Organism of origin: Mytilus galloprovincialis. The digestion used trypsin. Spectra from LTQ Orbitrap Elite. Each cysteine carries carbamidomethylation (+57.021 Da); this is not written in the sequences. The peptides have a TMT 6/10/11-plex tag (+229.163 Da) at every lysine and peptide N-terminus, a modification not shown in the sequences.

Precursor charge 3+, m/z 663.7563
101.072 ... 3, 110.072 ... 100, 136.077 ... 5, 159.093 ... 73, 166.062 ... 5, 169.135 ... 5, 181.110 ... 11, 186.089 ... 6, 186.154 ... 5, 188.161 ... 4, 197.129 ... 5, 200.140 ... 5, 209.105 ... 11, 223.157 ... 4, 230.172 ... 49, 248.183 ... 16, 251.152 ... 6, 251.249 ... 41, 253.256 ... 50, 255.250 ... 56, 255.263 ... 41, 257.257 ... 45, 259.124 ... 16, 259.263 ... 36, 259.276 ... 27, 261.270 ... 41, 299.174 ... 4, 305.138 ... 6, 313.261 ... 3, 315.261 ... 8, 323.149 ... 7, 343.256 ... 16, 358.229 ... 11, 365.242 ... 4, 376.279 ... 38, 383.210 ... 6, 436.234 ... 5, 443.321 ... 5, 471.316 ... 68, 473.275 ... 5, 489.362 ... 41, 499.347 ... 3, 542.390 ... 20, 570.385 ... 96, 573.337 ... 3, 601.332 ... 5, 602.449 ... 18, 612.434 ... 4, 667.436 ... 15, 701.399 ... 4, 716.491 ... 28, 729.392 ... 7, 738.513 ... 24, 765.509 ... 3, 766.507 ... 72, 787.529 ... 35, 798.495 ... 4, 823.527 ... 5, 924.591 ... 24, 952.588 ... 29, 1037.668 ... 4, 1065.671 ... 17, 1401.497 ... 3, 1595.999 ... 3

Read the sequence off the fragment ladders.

For precursor m/z 663.7563 and charge 3+: neutral mass 1988.247 Da.

From the C-terminus, the y series, with water plus one proton (19.018) as its origin:
y1 376.279: +357.261 = K(+229.16)
y2 489.362: +113.083 = L/I
y3 602.449: +113.087 = L/I
y4 716.491: +114.042 = N
y5 787.529: +71.038 = A
y6 924.591: +137.062 = H
y7 1037.668: +113.077 = L/I
From the last y ion up to MH+: 951.59 = a gap (residues unknown)

b series read N-terminus first; origin at a proton (1.007):
b1 343.256: +342.249 = L/I with the terminal +229.16
b2 471.316: +128.060 = Q
b3 570.385: +99.069 = V
b4 667.436: +97.051 = P
b5 766.507: +99.071 = V
b6 952.588: +186.081 = W
b7 1065.671: +113.083 = L/I

Peptide matched to the spectrum: LQVPVWLHANIIK, computed mass 1988.234 Da. Telling L from I takes more than these masses.

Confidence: very high
Ion assignments: {"y1": 376.279, "y2": 489.362, "y3": 602.449, "y4": 716.491, "y5": 787.529, "y6": 924.591, "y7": 1037.668, "b1": 343.256, "b2": 471.316, "b3": 570.385, "b4": 667.436, "b5": 766.507, "b6": 952.588, "b7": 1065.671, "b12-H2O++": 798.495, "a1": 315.261, "a2": 443.321, "a3": 542.390, "a5": 738.513, "internal VP-CO": 169.135, "internal HA-CO": 181.110, "internal AN": 186.089, "internal VP": 197.129, "internal HA": 209.105, "internal LH-CO": 223.157, "internal LH": 251.152, "internal ANI": 299.174, "internal HAN": 323.149, "internal PVW": 383.210, "internal LHAN": 436.234, "imm(Q)": 101.072, "imm(H)": 110.072, "imm(W)": 159.093, "whole tag": 230.172}